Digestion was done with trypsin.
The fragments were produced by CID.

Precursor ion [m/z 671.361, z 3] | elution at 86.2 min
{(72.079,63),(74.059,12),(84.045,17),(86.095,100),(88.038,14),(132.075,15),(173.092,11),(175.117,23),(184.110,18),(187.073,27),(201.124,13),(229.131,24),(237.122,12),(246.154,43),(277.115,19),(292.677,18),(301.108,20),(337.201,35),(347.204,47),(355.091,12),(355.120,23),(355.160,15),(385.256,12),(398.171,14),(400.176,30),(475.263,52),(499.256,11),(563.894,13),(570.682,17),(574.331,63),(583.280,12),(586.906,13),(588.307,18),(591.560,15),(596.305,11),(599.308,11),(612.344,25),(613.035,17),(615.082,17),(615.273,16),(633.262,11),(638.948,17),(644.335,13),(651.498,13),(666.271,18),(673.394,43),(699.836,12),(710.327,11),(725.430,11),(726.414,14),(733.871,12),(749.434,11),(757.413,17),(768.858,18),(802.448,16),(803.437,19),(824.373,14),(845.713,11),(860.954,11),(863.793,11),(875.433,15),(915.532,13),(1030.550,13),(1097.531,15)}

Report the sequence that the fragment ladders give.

Since the precursor at m/z 671.361 has charge 3+, its neutral mass is 2011.061 Da.

The y ions, taken from the C-terminus, build up from water plus a proton (19.018):
y1 175.117: +156.099 = R
y2 246.154: +71.037 = A
y3 347.204: +101.050 = T
y4 475.263: +128.059 = Q
y5 574.331: +99.068 = V
y6 673.394: +99.063 = V
y7 802.448: +129.054 = E
y8 915.532: +113.084 = L/I
y9 1030.550: +115.018 = D
Final y -> MH+: 981.52 = residues not identified by this step

Starting from a proton (1.007), the b series reads from the N-terminus:
b? 187.073: +186.066 = a gap that may be W, or A + D, or E + G (this step gives no order)
b? 400.176: +213.103 = a gap that may be G + R, or N + V (this step gives no order)
b? 499.256: +99.080 = V
b? 612.344: +113.088 = L/I
b? 725.430: +113.086 = L/I

Across the two ladders, b 725.430 to the complement of y 1030.550: 257.10 = a gap that may be C(+57.02) + P, or E + Q (this step gives no order)

These singly charged ions give only part of the sequence: <186.066><213.103>VLL<257.10>DLEVVQTAR. Each L may be isoleucine.

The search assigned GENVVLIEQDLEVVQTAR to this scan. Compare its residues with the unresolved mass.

Gap 186.066 -> GE (186.064)
Gap 213.103 -> NV (213.111)
Gap 257.10 -> EQ (257.101)
Peptide mass: 2011.059 Da (calculated).

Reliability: firm
Peaks accounted for: 86.10 imm(L/I); 72.08 imm(V); 574.33 y5+; 475.26 y4+; 347.20 y3+; 246.15 y2+; 673.39 y6+; 337.20 y6++; 400.18 b4+; 187.07 b2+; 612.34 b6+; 229.13 y2-NH3+; 175.12 y1+; 84.05 imm(E-H2O); 757.41 y13++; 802.45 y7+; 1097.53 b10+; 915.53 y8+; 644.34 y11++; 1030.55 y9+; 74.06 imm(T); 725.43 b7+; 173.09 TA internal; 499.26 b5+